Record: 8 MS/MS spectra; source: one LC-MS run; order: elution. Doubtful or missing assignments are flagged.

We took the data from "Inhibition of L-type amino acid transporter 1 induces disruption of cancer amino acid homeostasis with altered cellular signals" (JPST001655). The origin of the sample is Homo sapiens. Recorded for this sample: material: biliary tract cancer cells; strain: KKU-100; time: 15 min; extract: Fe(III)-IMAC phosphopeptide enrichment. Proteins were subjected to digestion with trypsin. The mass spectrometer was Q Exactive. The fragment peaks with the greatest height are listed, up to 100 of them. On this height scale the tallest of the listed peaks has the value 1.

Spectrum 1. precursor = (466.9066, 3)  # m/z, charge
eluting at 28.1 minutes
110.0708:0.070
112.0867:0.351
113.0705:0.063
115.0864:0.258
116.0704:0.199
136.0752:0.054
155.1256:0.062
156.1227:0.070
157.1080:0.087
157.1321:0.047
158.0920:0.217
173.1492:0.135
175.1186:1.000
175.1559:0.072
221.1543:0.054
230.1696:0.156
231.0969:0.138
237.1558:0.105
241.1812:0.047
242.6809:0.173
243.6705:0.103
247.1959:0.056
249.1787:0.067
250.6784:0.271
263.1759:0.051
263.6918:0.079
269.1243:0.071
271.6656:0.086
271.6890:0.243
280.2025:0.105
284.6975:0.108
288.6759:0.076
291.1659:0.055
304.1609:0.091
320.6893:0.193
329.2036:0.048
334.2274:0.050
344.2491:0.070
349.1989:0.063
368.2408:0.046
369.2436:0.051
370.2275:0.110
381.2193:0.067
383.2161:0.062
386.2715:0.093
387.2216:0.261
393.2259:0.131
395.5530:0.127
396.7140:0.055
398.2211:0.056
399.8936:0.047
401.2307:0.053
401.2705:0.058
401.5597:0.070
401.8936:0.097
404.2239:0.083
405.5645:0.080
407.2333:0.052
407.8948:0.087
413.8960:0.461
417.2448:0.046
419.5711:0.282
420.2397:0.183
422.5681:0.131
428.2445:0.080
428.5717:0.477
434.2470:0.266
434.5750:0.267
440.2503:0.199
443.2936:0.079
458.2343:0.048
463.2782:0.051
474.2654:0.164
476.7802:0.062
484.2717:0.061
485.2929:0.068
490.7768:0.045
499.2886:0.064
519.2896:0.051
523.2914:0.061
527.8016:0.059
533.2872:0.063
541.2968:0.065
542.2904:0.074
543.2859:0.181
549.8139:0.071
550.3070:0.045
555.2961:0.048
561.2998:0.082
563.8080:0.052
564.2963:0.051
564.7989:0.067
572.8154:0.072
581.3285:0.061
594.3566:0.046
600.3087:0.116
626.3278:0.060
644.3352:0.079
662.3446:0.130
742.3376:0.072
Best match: (tmt)-RRDTS(ph)GLER
P(correct): 70%
Alternatives: (tmt)-RRDT(ph)SGLER 30%
Fragment annotation for the first candidate: 112.09 = R-NH3 immonium, 157.11 = y1-H2O, 158.09 = y1-NH3, 175.12 = y1, 230.17 = intact tag, 263.18 = b2-NH3++, 271.69 = b2++, 304.16 = y2, 320.69 = b3-NH3++, 329.20 = b3++, 386.27 = b1, 417.24 = y3, 434.25 = parent-H3PO4+++, 458.23 = y8-H3PO4++, 474.27 = y4, 499.29 = b7-H3PO4++, 543.29 = y5-H3PO4, 563.81 = b8-H3PO4++, 644.34 = y6-H3PO4

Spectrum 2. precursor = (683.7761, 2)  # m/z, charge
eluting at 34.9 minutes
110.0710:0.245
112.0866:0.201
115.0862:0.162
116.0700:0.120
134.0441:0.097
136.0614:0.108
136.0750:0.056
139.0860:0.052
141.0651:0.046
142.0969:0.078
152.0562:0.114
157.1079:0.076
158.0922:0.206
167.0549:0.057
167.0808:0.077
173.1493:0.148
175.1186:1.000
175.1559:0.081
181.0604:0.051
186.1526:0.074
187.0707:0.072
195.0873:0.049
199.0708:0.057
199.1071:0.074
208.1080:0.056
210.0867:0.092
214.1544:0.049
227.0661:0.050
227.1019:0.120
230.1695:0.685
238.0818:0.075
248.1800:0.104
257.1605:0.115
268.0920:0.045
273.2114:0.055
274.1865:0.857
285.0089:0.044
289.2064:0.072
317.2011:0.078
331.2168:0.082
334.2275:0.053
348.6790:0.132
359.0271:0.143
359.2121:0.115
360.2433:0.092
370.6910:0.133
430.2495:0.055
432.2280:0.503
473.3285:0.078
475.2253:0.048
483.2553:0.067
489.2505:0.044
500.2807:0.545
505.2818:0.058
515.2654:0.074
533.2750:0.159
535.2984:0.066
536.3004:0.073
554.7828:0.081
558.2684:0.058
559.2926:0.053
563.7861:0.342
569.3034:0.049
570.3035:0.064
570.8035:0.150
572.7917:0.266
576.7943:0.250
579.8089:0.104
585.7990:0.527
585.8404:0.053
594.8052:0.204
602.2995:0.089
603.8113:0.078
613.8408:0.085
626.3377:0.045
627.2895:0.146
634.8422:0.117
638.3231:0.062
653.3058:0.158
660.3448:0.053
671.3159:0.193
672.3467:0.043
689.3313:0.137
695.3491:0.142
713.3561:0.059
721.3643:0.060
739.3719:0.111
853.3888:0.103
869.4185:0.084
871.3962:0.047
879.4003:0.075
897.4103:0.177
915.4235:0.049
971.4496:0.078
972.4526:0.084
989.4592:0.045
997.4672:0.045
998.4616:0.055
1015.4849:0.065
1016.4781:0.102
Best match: (tmt)-SDTS(ph)S(ph)PEVR
P(correct): 95%
Alternatives: none found
Fragment annotation: 112.09 = R-NH3 immonium, 157.11 = y1-H2O, 158.09 = y1-NH3, 175.12 = y1, 230.17 = intact tag, 257.16 = y2-NH3, 274.19 = y2, 289.21 = a1, 317.20 = b1, 432.23 = b2, 483.26 = y4-NH3, 500.28 = y4, 505.28 = a3, 515.27 = b3-H2O, 533.28 = b3, 569.30 = y5-H3PO4, 602.30 = b4-H3PO4

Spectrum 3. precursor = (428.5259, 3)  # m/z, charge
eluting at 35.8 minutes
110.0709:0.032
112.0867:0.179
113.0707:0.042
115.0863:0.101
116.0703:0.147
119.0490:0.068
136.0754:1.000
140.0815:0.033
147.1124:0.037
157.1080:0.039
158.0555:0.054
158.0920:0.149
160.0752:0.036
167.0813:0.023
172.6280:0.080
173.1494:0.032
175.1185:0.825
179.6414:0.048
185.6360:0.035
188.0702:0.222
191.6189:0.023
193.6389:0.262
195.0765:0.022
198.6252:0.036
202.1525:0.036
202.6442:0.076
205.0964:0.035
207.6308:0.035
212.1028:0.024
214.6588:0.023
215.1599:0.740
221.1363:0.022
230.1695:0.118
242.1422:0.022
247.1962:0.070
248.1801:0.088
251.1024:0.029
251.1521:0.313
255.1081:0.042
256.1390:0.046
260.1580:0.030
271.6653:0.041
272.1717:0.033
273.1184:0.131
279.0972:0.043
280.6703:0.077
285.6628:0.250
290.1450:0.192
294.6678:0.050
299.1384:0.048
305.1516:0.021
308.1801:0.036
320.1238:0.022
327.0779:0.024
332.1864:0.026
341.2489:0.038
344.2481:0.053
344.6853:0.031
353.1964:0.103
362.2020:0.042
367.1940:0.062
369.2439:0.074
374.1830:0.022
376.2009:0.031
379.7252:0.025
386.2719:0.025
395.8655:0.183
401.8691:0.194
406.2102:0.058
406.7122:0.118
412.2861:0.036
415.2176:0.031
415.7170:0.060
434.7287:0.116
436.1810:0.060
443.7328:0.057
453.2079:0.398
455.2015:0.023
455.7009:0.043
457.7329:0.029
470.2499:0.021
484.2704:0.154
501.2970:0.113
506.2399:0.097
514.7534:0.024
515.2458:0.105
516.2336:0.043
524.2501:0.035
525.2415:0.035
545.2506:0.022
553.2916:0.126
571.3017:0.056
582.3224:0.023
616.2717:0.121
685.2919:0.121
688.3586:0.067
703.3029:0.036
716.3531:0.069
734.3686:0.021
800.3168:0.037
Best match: (tmt)-RDS(ph)YYDR
P(correct): 99%
Alternatives: none found
Fragment annotation: 112.09 = R-NH3 immonium, 136.08 = Y immonium, 157.11 = y1-H2O, 158.09 = y1-NH3, 175.12 = y1, 193.64 = b1++, 230.17 = intact tag, 251.10 = internal YD-CO, 251.15 = b2++, 273.12 = y2-NH3, 279.10 = internal YD, 285.66 = b3-H3PO4++, 290.15 = y2, 367.19 = b4-H3PO4++, 386.27 = b1, 395.87 = parent-H3PO4+++, 436.18 = y3-NH3, 453.21 = y3, 484.27 = b2-NH3, 501.30 = b2, 506.24 = b6-H3PO4++, 616.27 = y4, 685.29 = y5-H3PO4, 800.32 = y6-H3PO4

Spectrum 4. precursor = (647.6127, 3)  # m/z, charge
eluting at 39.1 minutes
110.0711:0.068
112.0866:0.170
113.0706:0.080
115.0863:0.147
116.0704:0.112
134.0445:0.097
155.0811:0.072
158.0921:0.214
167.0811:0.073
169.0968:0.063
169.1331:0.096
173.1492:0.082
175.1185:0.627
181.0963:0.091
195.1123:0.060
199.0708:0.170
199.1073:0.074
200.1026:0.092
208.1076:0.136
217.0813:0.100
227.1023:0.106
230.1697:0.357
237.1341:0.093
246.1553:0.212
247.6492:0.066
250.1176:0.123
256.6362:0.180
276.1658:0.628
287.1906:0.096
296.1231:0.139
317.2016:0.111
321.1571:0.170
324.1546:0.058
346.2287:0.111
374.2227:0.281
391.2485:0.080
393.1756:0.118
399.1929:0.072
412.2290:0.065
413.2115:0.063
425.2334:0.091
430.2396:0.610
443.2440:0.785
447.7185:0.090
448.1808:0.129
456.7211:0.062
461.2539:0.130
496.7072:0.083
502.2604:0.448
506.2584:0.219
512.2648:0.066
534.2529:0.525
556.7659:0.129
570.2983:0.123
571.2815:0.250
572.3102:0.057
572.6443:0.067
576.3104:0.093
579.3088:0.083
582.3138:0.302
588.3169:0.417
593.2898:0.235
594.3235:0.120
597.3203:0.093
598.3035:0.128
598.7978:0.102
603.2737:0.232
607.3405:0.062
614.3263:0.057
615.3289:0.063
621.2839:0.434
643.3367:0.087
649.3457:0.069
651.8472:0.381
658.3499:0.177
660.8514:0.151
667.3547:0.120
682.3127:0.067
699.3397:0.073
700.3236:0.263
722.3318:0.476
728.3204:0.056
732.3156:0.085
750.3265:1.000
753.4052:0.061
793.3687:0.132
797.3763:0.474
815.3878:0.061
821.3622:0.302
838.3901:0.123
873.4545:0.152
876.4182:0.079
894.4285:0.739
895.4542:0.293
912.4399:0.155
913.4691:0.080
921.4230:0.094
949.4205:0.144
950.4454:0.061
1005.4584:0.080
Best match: (tmt)-SGC(cam)SEAQPPES(ph)PETR
P(correct): 99%
Alternatives: none found
Fragment annotation: 112.09 = R-NH3 immonium, 158.09 = y1-NH3, 175.12 = y1, 195.11 = internal PP, 199.07 = internal SE-H2O, 199.11 = internal PE-CO, 200.10 = internal AQ, 217.08 = internal SE, 227.10 = internal PE, 230.17 = intact tag, 276.17 = y2, 317.20 = b1, 324.15 = internal PPE, 346.23 = a2, 374.22 = b2, 399.19 = y7-H3PO4++, 447.72 = y8-H3PO4++, 448.18 = y7++, 496.71 = y8++, 502.26 = y4, 506.26 = a3, 534.25 = b3, 571.28 = y5-H3PO4, 593.29 = a4, 603.27 = b4-H2O, 621.28 = b4, 700.32 = y6-H3PO4, 722.33 = a5, 732.32 = b5-H2O, 750.33 = b5, 793.37 = a6, 797.38 = y7-H3PO4, 821.36 = b6, 894.43 = y8-H3PO4, 921.42 = a7, 949.42 = b7

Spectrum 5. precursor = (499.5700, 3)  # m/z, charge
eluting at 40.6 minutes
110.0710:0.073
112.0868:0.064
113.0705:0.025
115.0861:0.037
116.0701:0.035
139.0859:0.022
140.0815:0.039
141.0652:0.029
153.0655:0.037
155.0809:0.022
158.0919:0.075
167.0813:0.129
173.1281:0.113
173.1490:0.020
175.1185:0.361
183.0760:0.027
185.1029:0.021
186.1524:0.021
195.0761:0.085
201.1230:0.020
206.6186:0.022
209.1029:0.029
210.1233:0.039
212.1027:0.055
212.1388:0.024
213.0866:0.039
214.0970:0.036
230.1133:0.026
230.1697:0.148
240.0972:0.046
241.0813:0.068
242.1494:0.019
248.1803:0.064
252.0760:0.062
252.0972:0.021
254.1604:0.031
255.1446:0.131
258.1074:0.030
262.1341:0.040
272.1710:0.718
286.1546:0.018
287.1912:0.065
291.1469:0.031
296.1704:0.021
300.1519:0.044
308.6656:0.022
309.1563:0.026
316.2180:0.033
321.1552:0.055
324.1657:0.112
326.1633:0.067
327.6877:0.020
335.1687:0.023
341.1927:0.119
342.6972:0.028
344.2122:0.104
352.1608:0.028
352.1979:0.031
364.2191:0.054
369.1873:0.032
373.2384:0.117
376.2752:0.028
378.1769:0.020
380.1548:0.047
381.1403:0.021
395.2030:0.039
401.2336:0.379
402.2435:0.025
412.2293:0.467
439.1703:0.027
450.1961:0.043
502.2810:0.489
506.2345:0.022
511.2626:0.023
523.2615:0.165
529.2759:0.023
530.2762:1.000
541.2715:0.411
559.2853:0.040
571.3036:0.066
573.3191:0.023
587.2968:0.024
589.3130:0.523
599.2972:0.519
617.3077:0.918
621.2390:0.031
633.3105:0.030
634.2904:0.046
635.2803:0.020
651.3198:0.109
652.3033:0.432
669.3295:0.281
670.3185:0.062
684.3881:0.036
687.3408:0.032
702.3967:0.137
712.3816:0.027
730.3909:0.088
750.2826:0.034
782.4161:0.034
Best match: (tmt)-GGGESLQEAS(ph)PR
P(correct): 99%
Alternatives: none found
Fragment annotation: 112.09 = R-NH3 immonium, 158.09 = y1-NH3, 173.13 = internal SL-CO, 175.12 = y1, 201.12 = internal SL, 206.62 = y4-H3PO4++, 230.11 = internal QE-CO, 230.17 = intact tag, 240.10 = internal QE-H2O, 242.15 = internal LQ, 254.16 = y2-H2O, 255.14 = y2-NH3, 258.11 = internal QE, 272.17 = y2, 287.19 = b1, 316.22 = a2, 335.17 = y6-H3PO4++, 341.19 = y3-H3PO4, 344.21 = b2, 373.24 = a3, 401.23 = b3, 412.23 = y4-H3PO4, 439.17 = y3, 502.28 = a4, 530.28 = b4, 541.27 = y5-H3PO4, 589.31 = a5, 599.30 = b5-H2O, 617.31 = b5, 621.24 = y5-H2O, 669.33 = y6-H3PO4, 702.40 = a6, 712.38 = b6-H2O, 730.39 = b6, 750.28 = y6-NH3, 782.42 = y7-H3PO4

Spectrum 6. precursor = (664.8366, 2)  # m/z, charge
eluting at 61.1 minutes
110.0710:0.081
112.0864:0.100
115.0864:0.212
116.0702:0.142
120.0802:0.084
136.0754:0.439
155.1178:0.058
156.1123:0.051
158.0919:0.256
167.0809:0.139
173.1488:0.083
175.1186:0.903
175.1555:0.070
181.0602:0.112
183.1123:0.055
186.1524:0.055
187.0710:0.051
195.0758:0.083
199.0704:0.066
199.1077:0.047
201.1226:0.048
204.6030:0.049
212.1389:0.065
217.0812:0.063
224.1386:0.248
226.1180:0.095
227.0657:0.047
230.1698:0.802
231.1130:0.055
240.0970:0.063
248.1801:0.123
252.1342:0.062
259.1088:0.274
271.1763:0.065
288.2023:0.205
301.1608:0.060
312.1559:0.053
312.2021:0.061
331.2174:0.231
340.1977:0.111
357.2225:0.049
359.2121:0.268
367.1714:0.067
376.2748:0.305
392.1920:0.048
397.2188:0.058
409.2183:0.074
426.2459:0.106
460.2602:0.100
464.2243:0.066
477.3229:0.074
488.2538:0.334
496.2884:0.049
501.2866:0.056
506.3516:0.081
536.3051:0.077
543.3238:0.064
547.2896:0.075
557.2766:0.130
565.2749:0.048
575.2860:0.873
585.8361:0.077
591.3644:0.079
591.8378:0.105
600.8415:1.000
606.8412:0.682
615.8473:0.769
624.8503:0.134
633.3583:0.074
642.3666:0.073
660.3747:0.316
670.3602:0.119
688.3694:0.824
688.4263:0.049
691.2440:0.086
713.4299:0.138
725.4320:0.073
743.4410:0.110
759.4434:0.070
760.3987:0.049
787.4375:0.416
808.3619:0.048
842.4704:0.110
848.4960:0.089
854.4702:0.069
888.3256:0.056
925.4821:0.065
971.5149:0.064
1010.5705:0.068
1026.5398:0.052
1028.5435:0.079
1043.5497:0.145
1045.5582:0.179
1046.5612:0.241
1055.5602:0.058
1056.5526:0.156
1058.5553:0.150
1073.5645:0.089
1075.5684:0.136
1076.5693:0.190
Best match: (tmt)-EESIVSS(ph)LR
P(correct): 95%
Alternatives: none found
Fragment annotation: 112.09 = R-NH3 immonium, 158.09 = y1-NH3, 175.12 = y1, 230.17 = intact tag, 271.18 = y2-NH3, 288.20 = y2, 331.22 = a1, 357.22 = y3-H3PO4, 359.21 = b1, 460.26 = a2, 488.25 = b2, 543.32 = y5-H3PO4, 547.29 = a3, 557.28 = b3-H2O, 575.29 = b3, 615.85 = parent-H3PO4++, 660.37 = a4, 670.36 = b4-H2O, 688.37 = b4, 743.44 = y7-H3PO4, 759.44 = a5, 787.44 = b5

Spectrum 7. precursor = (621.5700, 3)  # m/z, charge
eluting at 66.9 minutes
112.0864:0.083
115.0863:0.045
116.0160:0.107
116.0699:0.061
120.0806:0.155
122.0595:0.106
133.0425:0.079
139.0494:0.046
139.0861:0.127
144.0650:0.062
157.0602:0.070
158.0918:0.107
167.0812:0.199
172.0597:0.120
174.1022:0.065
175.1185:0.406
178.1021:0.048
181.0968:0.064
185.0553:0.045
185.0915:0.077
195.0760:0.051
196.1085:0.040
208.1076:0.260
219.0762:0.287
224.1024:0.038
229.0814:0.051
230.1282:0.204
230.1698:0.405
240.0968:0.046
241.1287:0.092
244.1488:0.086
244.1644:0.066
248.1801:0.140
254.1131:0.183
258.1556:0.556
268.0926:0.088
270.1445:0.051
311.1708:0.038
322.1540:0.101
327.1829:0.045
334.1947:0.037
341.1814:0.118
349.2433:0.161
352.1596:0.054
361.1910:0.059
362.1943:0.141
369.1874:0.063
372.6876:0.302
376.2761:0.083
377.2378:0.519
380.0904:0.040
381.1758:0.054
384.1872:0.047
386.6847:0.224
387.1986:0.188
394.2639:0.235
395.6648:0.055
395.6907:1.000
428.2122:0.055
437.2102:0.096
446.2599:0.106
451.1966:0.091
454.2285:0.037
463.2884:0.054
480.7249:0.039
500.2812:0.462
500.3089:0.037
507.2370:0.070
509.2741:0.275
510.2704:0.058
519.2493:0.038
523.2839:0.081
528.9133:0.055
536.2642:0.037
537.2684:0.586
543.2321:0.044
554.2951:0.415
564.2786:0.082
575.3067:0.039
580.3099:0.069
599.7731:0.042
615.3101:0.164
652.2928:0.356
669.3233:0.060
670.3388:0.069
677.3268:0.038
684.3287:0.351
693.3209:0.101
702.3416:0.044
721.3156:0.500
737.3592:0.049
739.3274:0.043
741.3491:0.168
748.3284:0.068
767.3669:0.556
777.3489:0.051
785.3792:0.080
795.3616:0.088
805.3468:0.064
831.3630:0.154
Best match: (tmt)-FC(cam)DSPT(ph)S(ph)DLEM(ox)R
P(correct): 65%
Alternatives: (tmt)-FC(cam)DS(ph)PTS(ph)DLEM(ox)R 30%; (tmt)-FC(cam)DS(ph)PT(ph)SDLEM(ox)R 5%
Fragment annotation for the first candidate: 112.09 = R-NH3 immonium, 120.08 = F immonium, 133.04 = C(cam) immonium, 158.09 = y1-NH3, 175.12 = y1, 230.17 = intact tag, 258.16 = y2-CH4SO, 322.15 = y2, 349.24 = a1, 377.24 = b1, 387.20 = y3-CH4SO, 451.20 = y3, 500.28 = y4-CH4SO, 509.27 = a2, 537.27 = b2, 564.28 = y4, 615.31 = y5-CH4SO, 652.29 = b3, 721.32 = b4-H2O, 739.33 = b4, 748.33 = y6-H3PO4

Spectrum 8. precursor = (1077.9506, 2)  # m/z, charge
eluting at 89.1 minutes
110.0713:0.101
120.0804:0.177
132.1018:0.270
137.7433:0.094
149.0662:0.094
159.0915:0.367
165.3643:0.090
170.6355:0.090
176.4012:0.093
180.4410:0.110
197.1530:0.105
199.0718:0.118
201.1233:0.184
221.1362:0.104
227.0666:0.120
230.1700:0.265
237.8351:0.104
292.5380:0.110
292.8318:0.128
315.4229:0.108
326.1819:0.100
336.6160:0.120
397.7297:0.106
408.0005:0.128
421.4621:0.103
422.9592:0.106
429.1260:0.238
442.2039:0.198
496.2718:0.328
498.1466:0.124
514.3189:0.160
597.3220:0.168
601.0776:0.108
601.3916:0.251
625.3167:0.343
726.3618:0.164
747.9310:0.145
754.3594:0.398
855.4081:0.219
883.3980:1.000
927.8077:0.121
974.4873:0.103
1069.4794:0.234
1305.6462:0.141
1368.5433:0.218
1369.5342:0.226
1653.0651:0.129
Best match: (tmt)-HEEEEWTDDDLVES(ph)L
P(correct): 95%
Alternatives: none found
Fragment annotation: 110.07 = H immonium, 132.10 = y1, 159.09 = W immonium, 201.12 = y2-H3PO4, 230.17 = intact tag, 496.27 = b2, 597.32 = a3, 625.32 = b3, 726.36 = a4, 754.36 = b4, 855.41 = a5, 883.40 = b5, 1069.48 = b6